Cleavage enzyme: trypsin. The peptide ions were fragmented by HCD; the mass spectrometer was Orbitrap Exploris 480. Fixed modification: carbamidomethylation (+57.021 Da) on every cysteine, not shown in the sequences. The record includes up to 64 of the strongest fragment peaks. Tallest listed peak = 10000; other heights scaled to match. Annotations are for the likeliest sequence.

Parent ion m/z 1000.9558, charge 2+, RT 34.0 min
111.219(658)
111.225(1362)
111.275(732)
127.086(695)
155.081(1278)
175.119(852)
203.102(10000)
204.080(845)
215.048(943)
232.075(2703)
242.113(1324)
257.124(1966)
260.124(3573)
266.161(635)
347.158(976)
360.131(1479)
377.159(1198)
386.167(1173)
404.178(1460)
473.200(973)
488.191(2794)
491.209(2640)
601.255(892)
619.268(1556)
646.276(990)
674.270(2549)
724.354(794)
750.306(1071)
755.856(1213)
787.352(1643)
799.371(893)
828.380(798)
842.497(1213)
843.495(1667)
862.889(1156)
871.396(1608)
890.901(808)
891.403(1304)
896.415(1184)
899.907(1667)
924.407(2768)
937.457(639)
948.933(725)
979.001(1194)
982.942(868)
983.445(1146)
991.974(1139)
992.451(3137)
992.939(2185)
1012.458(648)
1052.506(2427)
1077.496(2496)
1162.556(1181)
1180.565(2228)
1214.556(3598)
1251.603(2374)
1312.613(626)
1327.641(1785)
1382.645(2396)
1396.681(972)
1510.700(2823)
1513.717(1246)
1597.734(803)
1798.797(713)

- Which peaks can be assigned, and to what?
  127.086 (int. GP-CO), 155.081 (int. GP), 203.102 (y2), 204.080 (a2), 232.075 (b2), 242.113 (y3-H2O), 257.124 (int. QQ), 260.124 (y3), 266.161 (int. HK), 347.158 (y4), 360.131 (b3), 386.167 (y5-H2O), 404.178 (y5), 473.200 (y6-H2O), 488.191 (b4), 491.209 (y6), 601.255 (y7-H2O), 619.268 (y7), 646.276 (a5), 674.270 (b5), 750.306 (y8), 755.856 (b12(2+)), 787.352 (b6), 799.371 (b13(2+)), 862.889 (b15-NH3(2+)), 871.396 (b15(2+)), 890.901 (b16-H2O(2+)), 891.403 (b16-H2O(2+)+i), 896.415 (a7), 899.907 (b16(2+)), 924.407 (b7), 992.451 (precursor-NH3(2+)), 1052.506 (b8), 1077.496 (y11), 1162.556 (b9-H2O), 1180.565 (b9), 1214.556 (y12), 1251.603 (b10), 1327.641 (y13), 1382.645 (b11), 1510.700 (b12), 1513.717 (y14), 1597.734 (b13), 1798.797 (b16)

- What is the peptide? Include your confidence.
  1) ACQQWLHKQAMQSGSGPS (almost certain)

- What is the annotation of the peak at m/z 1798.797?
  m/z: 1798.797 | Ion: b16 | Description: the first 16 residues (ACQQWLHKQAMQSGSG), charge 1+

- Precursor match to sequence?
  Compared with the calculated m/z (1000.9569), the error amounts to -1.1 ppm.